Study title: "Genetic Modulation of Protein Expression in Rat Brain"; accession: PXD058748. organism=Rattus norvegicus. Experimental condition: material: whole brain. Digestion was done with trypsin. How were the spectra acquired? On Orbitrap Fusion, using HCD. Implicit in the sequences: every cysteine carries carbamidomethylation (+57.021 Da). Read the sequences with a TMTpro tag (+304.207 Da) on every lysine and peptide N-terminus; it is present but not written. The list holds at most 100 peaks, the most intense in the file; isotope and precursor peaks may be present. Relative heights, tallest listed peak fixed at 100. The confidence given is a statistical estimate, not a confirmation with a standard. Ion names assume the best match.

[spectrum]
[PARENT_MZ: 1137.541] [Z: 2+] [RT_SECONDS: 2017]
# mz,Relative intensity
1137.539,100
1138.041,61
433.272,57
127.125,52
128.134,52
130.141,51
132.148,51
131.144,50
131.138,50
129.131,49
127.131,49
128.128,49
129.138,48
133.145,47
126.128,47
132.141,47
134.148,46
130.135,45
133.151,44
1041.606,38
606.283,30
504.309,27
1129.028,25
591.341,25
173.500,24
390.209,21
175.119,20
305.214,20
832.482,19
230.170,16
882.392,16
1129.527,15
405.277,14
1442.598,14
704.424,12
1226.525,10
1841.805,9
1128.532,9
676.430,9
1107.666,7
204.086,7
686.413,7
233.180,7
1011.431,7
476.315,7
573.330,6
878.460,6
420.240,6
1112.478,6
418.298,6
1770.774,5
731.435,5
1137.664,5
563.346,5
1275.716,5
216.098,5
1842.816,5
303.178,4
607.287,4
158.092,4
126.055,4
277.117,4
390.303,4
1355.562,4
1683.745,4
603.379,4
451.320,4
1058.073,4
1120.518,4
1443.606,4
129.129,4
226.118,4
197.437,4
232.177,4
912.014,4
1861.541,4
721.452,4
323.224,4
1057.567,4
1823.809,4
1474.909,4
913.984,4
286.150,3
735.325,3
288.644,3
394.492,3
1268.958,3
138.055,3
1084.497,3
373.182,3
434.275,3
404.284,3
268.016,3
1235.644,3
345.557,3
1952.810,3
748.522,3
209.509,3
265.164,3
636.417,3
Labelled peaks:
- y1 +R, 175.119
- y2 +Q, 303.178
- y3 +S, 390.209
- y5 +SE, 606.283
- y6 +E, 735.325
- y7 +F, 882.392
- y8 +E, 1011.431
- y9 +T, 1112.478
- y10 +N, 1226.525
- y11 +E, 1355.562
- y12 +S, 1442.598
- y14 +LQ, 1683.745
- y15 +S, 1770.774
- y16 +A, 1841.805
- b1 +Q, 433.272
- b2 +A, 504.309
- b3 +S, 591.341
- b4 +L, 704.424
- b5 +Q, 832.482
- y1-NH3, 158.092
- y2-NH3, 286.150
- y3-NH3, 373.182
- y16-H2O, 1823.809
- b3-H2O, 573.330
- b4-H2O, 686.413
- a1, 405.277
- a2, 476.315
- a3, 563.346
- a4, 676.430
- precursor-H2O++, 1128.532
- precursor-NH3++, 1129.028
- precursor++, 1137.539
- int QS, 216.098
- int EF, 277.117
- cleaved tag, 305.214
- reporter ion, 126.128
- reporter ion, 127.125
- reporter ion, 127.131
- reporter ion, 128.128
- reporter ion, 128.134
- reporter ion, 129.129
- reporter ion, 129.131
- reporter ion, 129.138
- reporter ion, 130.135
- reporter ion, 130.141
- reporter ion, 131.138
- reporter ion, 131.144
- reporter ion, 132.141
- reporter ion, 132.148
- reporter ion, 133.145
- reporter ion, 133.151
- reporter ion, 134.148
- b1 13C, 434.275
- y5 13C, 607.287
- precursor-NH3++ 13C, 1129.527
- precursor++ 13C, 1138.041
- y12 13C, 1443.606
- y16 13C, 1842.816
Putative peptide: QASLQSENTEFESESQR
Assignment confidence: very high
Molecular formula: C87[13C]7H149N25[15N]2O38 | Theoretical neutral mass: 2273.0732 Da | Matched intensity: 85% | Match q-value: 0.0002 | Observed mass: 2273.067 Da